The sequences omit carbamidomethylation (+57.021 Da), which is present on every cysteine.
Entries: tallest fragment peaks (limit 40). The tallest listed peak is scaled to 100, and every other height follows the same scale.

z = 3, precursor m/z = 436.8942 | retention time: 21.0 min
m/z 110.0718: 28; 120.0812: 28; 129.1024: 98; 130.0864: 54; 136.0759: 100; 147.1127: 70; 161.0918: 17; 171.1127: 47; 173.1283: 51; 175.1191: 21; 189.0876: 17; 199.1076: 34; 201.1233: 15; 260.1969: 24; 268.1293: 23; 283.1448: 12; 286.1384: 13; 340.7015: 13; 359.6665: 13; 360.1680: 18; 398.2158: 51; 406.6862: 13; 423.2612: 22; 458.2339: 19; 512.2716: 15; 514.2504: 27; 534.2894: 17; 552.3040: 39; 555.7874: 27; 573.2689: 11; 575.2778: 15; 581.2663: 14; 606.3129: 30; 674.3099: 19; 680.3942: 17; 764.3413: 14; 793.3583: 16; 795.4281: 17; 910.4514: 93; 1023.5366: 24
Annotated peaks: 129.1024 y(1)-H2O, 130.0864 y(1)-NH3, 136.0759 imm Y, 147.1127 y(1), 201.1233 a(2), 260.1969 y(2), 423.2612 y(3), 573.2689 b(9)-NH3^2+
Candidate peptides: {"LDWNNDKYLK": 0.90}
Calculated mass: 1307.6510 Da | Mass error: +7.5 ppm | Taxon: Sordaria macrospora

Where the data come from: The origin of the sample is Sordaria macrospora. Sample details: strain: R19027 (wild type); genotype: wild type; genome: PRJNA391581; material: mycelium; time: 7 days; medium: BMM liquid medium; method: trypsin digestion, pH 8. The digesting enzyme was trypsin.